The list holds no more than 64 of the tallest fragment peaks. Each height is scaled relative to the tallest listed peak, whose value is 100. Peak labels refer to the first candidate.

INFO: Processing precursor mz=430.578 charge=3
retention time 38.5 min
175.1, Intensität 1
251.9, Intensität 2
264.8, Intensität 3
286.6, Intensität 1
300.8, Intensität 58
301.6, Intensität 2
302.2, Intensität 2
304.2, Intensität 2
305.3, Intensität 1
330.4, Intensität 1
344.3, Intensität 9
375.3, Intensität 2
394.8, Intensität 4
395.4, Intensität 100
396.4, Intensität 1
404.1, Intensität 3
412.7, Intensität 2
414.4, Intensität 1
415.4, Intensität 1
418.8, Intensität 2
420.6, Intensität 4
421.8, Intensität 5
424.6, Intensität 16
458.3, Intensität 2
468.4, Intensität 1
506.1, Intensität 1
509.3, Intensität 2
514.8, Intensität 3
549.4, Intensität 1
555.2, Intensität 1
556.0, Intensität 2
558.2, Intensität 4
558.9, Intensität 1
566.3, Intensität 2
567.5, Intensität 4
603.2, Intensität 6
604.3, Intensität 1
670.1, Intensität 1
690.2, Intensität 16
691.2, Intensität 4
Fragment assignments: y3 (375.3), y5 (603.2), y5^2 (302.2), y6 (690.2), b3^2 (300.8), b4^2 (344.3), b7^2 (514.8), b8^2 (558.2), parent-H2O^3 (424.6), y5 13C (604.3), y6 13C (691.2)
Potential peptides: {"[+229.1629]-RVDSPMLSR": "99%"}
Monoisotopic mass: 1288.7124 Da
Share of listed intensity explained: 44%
Bond coverage: 5 of 8
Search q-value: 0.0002
Measured neutral mass: 1288.712 Da
Residues the ladder does not order: R1-D3, P5-M6

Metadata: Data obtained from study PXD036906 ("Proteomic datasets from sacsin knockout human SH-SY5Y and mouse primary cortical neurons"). The biological material was derived from Mus musculus. Digested with trypsin. MS2 fragmentation method: CID. MS2 resolution: low (0.5 m/z tolerance).